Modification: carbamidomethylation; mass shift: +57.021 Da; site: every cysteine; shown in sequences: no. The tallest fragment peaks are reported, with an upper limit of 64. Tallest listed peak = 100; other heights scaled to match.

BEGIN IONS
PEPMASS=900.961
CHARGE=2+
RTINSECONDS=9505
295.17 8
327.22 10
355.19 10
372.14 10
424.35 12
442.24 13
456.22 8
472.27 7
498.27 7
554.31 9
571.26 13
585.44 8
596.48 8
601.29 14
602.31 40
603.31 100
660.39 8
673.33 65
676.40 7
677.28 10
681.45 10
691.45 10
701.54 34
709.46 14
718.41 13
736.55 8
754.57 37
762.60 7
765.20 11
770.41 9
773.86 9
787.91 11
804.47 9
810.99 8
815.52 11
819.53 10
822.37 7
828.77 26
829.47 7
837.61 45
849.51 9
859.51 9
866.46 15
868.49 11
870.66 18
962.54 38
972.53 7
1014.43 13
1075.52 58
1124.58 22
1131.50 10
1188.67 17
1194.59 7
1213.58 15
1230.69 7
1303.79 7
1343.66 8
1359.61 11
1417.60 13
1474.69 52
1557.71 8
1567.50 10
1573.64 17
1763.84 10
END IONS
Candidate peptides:
#1 NLVGNDIIDEFEPTPK | 99%
Calculated monoisotopic mass: 1799.8941 Da | Matched intensity: 32% | Neutral mass: 1799.907 Da
Peaks accounted for:
b3: 327.22
y4: 442.24
b5: 498.27
y5-17: 554.31
y5: 571.26
b7-17 or y12^2: 709.46
y6: 718.41
b8-17: 822.37
y7-18: 829.47
y8: 962.54
y9: 1075.52
y10: 1188.67
b11-17: 1213.58
b11: 1230.69
y11: 1303.79
b12: 1359.61
y12: 1417.60
y13: 1474.69
b14: 1557.71
y14: 1573.64

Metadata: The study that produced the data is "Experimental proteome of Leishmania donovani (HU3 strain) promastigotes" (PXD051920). The sample comes from Leishmania donovani. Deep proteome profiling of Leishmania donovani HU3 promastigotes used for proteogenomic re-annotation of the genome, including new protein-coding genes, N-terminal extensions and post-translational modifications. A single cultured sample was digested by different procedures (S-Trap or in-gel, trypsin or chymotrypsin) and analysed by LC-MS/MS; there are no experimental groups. Mid-log promastigotes lysed in SDS/urea buffer; S-Trap trypsin digestion or short-run SDS-PAGE in-gel digestion with trypsin or chymotrypsin; C18 desalting; nanoLC (180 min gradient, C18) on LTQ-Orbitrap Velos Pro, top-20 DDA with dynamic exclusion. Recorded for this sample: strain: HU3; material: promastigote cells; time: mid-logarithmic growth phase; medium: RPMI with 10% fetal bovine serum and hemin. Peptides were produced with trypsin as the protease. The measurements were made on LTQ Orbitrap Velos. Fragment masses are of low resolution, good to about 0.5 m/z.